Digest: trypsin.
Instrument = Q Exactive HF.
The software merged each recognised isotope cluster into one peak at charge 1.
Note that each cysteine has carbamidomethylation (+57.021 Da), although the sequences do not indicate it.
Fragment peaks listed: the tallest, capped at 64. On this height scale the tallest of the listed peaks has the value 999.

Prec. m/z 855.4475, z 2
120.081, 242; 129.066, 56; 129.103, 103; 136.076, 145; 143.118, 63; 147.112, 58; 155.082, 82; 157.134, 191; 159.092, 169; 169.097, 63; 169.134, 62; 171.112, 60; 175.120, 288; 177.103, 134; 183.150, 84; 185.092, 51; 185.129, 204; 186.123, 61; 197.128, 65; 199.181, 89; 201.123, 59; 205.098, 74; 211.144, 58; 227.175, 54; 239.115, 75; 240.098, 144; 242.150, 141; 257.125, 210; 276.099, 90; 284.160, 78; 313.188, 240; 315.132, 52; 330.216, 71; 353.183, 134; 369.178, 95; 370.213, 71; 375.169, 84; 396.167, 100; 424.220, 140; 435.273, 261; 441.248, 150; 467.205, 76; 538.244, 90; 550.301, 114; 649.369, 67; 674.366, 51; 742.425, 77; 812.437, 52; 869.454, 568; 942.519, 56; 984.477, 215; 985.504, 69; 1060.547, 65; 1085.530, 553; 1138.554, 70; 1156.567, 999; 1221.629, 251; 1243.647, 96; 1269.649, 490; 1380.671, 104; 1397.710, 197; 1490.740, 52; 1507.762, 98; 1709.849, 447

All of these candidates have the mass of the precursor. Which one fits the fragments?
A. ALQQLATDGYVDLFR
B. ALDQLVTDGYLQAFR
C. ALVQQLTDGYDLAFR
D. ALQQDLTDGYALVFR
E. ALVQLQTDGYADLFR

Chosen: A (ALQQLATDGYVDLFR).

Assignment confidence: firm, 99%
Interpreted peaks: 175.120 -> y1, 435.273 -> y3, 550.301 -> y4, 649.369 -> y5, 812.437 -> y6, 869.454 -> y7, 984.477 -> y8, 1085.530 -> y9, 1156.567 -> y10, 1269.649 -> y11, 1397.710 -> y12, 185.129 -> b2, 313.188 -> b3, 441.248 -> b4, 1138.554 -> y10-H2O, 1507.762 -> y13-H2O, 424.220 -> b4-NH3, 157.134 -> a2, 242.150 -> int(LQ), 257.125 -> int(QQ), 370.213 -> int(LQQ), 120.081 -> immonium F, 136.076 -> immonium Y